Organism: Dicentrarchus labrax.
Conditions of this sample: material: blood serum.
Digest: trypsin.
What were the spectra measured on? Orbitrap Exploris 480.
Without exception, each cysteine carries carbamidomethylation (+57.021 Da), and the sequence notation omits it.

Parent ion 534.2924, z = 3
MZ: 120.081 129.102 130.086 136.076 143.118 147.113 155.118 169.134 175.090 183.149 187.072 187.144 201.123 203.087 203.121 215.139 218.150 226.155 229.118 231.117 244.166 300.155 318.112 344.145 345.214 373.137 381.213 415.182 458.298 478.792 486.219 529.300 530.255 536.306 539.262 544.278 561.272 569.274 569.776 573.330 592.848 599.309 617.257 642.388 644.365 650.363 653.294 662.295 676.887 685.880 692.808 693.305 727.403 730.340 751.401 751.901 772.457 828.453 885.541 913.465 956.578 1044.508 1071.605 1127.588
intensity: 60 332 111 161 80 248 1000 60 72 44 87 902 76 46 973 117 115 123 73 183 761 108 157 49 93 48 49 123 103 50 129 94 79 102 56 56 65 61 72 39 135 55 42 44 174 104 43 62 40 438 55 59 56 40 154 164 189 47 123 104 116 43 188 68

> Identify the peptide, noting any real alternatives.
* VMADIDALKADITPK, very strong

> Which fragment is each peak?
129.102 is y1-H2O, 130.086 is y1-NH3, 147.113 is y1, 187.072 is internal-AD, 187.144 is internal-IT-CO, 201.123 is internal-DI-CO, 203.121 is a2, 215.139 is internal-IT, 226.155 is y2-H2O, 229.118 is internal-DI, 231.117 is b2, 244.166 is y2, 300.155 is internal-ADI, 318.112 is internal-MAD, 344.145 is internal-DID, 345.214 is y3, 415.182 is internal-ADID, 458.298 is y4, 478.792 is y9²⁺, 536.306 is y10²⁺, 573.330 is y5, 592.848 is y11²⁺, 644.365 is y6, 650.363 is y12²⁺, 685.880 is y13²⁺, 751.401 is y14²⁺, 751.901 is y14²⁺ M+1, 772.457 is y7, 885.541 is y8, 956.578 is y9, 1071.605 is y10

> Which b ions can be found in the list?
b2.

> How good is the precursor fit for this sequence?
That is an error of +0.7 ppm, since the calculated m/z is 534.2920.